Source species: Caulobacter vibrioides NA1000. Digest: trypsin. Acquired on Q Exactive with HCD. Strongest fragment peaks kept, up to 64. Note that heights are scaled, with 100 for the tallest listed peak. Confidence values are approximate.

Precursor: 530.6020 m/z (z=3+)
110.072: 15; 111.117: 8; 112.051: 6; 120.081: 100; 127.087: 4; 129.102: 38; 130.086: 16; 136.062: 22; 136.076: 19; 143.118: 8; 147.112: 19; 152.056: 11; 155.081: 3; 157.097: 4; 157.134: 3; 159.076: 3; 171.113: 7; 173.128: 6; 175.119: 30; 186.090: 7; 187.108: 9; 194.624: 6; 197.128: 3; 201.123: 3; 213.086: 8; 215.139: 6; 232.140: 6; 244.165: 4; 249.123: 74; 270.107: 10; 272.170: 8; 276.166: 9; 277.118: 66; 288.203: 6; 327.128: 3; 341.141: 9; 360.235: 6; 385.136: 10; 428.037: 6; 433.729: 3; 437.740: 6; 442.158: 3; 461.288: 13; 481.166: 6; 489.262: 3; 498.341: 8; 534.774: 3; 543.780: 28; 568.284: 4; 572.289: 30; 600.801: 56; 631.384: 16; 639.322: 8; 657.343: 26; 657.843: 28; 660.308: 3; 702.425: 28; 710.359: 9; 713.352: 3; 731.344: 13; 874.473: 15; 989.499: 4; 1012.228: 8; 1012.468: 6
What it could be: {"FEIGGPDGDAGLTGRK": "near certain"}
Modified residues: none
Molecular formula: C68H108N20O24
Monoisotopic mass: 1588.7845 Da
Precursor error: -0.2 ppm
Bonds covered: 10 of 15
Measured neutral mass: 1588.784 Da
Annotation:
110.072: 15 = ?; 111.117: 8 = ?; 112.051: 6 = ?; 120.081: 100 = imm. F; 127.087: 4 = int. GP-CO; 129.102: 38 = y1-H2O; 130.086: 16 = y1-NH3; 136.062: 22 = ?; 136.076: 19 = ?; 143.118: 8 = int. IG-CO; 147.112: 19 = y1; 152.056: 11 = ?; 155.081: 3 = int. GP; 157.097: 4 = ?; 157.134: 3 = ?; 159.076: 3 = int. TG; 171.113: 7 = int. IG; 173.128: 6 = ?; 175.119: 30 = ?; 186.090: 7 = ?; 187.108: 9 = ?; 194.624: 6 = ?; 197.128: 3 = int. LT-H2O; 201.123: 3 = ?; 213.086: 8 = int. PD; 215.139: 6 = int. LT; 232.140: 6 = ?; 244.165: 4 = ?; 249.123: 74 = a2; 270.107: 10 = int. GPD; 272.170: 8 = ?; 276.166: 9 = ?; 277.118: 66 = b2; 288.203: 6 = ?; 327.128: 3 = int. GGPD; 341.141: 9 = ?; 360.235: 6 = y3; 385.136: 10 = int. PDGD; 428.037: 6 = ?; 433.729: 3 = ?; 437.740: 6 = y9++; 442.158: 3 = ?; 461.288: 13 = ?; 481.166: 6 = ?; 489.262: 3 = ?; 498.341: 8 = ?; 534.774: 3 = y11-H2O++; 543.780: 28 = y11++; 568.284: 4 = ?; 572.289: 30 = y12++; 600.801: 56 = y13++; 631.384: 16 = y6; 639.322: 8 = ?; 657.343: 26 = y14++; 657.843: 28 = y14++ isotope; 660.308: 3 = ?; 702.425: 28 = y7; 710.359: 9 = ?; 713.352: 3 = ?; 731.344: 13 = ?; 874.473: 15 = y9; 989.499: 4 = y10; 1012.228: 8 = ?; 1012.468: 6 = ?